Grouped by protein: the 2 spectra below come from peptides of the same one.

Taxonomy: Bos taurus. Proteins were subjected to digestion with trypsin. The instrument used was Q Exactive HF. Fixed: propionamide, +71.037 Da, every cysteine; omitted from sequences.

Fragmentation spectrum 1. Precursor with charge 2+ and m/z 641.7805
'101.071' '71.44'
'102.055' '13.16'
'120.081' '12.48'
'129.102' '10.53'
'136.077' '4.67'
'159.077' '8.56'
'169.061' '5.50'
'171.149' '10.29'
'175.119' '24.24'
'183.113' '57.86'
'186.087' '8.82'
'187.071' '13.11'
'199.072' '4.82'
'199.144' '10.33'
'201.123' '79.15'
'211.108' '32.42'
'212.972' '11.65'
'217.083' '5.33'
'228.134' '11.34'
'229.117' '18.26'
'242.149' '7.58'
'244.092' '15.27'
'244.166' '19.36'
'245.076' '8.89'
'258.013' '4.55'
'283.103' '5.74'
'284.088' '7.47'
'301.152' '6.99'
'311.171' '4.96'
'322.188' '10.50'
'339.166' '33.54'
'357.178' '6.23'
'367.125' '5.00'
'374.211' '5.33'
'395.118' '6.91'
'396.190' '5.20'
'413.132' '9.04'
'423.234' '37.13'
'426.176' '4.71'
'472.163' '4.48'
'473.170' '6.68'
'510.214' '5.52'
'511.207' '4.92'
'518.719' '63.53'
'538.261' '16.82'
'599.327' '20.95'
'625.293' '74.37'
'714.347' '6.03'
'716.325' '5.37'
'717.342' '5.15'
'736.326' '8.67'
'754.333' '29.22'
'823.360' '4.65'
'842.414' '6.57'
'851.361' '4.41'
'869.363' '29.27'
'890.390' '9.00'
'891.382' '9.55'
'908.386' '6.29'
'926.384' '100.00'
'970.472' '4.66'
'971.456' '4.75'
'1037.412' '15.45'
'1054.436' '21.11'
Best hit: EVQGN[+0.9840]ESDTFR
Certainty: firm, 99%
Ion assignments:
101.071 Q immonium
102.055 a_1
120.081 F immonium
175.119 y_1
186.087 int. QG
199.072 int. ES-18
201.123 a_2
211.108 b_2-18
217.083 int. ES
228.134 int. VQ
229.117 b_2
245.076 int. N[+0.9840]E
322.188 y_2
339.166 b_3-18
357.178 b_3
396.190 b_4-18
423.234 y_3
426.176 y_7-18^2
511.207 b_5-18
518.719 y_9-18^2
538.261 y_4
625.293 y_5
736.326 y_6-18
754.333 y_6
851.361 y_7-18
869.363 y_7
908.386 y_8-18
926.384 y_8
1037.412 y_9-17
1054.436 y_9

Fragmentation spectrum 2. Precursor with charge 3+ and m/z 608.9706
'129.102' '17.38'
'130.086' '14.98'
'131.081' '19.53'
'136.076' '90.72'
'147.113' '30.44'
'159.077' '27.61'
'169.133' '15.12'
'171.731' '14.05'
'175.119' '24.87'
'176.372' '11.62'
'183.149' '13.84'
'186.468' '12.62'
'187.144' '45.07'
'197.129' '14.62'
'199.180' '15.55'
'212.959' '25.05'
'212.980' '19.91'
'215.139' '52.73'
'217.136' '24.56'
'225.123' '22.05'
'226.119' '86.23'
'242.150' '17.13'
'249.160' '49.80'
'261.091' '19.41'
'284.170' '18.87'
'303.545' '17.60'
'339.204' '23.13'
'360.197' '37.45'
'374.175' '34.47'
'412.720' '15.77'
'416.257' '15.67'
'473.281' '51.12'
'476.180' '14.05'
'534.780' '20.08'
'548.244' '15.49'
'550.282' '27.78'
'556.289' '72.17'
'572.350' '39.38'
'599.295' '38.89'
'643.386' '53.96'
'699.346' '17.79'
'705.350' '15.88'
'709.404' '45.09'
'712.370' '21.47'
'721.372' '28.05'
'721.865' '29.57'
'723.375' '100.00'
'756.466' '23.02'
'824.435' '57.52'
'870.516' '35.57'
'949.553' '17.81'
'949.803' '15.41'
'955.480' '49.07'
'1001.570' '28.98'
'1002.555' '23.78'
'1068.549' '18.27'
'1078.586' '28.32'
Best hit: ASPQLMEIMN[+0.9840]HVLGQR
Certainty: firm, 99%
Ion assignments:
131.081 a_2
159.077 b_2
175.119 y_1
339.204 int. PQL
360.197 y_3
374.175 int. LME
412.720 y_7^2
473.281 y_4
534.780 y_9^2
572.350 y_5
599.295 y_10^2
709.404 y_6
712.370 y_12-18^2
721.372 y_12^2
824.435 y_7
955.480 y_8
1068.549 y_9

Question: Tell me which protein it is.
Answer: Villin-1 (VIL1, Q3SZP7).

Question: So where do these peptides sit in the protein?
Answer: EVQGNESDTFR (98-108), ASPQLMEIMNHVLGQR (218-233).

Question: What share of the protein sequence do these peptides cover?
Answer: They cover 27 of 827 residues (3%).